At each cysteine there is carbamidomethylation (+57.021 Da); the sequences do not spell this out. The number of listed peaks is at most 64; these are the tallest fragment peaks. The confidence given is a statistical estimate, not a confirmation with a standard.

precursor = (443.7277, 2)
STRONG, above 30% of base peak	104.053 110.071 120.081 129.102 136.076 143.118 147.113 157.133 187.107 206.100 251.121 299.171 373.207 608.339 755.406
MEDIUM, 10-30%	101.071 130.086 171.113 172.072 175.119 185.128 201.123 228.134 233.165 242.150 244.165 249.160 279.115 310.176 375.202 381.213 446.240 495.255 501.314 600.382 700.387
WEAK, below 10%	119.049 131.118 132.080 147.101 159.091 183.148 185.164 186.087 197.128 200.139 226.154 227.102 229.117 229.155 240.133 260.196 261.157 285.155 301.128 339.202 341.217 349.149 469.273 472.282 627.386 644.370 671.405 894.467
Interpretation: MFINAYK
Assignment confidence: fair, 70%
Other candidates: MFLNAYK - speculative, 25%
Peak assignments (first sequence): imm(M) 104.05 | imm(F) 120.08 | y(1)-H2O 129.10 | y(1)-NH3 130.09 | imm(Y) 136.08 | y(1) 147.11 | internal NA 186.09 | internal IN-CO 200.14 | internal IN 228.13 | internal FI-CO 233.17 | a(2) 251.12 | internal FI 261.16 | b(2) 279.12 | internal INA 299.17 | y(2) 310.18 | internal NAY 349.15 | internal FIN 375.20 | y(3) 381.21 | internal FINA 446.24 | y(4) 495.26 | y(5) 608.34 | y(6) 755.41

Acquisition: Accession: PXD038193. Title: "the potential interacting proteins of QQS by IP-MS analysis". Sample species: Arabidopsis thaliana. The sample: material: anthers; time: flower stage 12-15; genotype: QQS overexpression (35S:QQS-GFP); extract: anti-GFP immunoprecipitation. The proteins had been digested by trypsin. These are HCD spectra acquired on LTQ.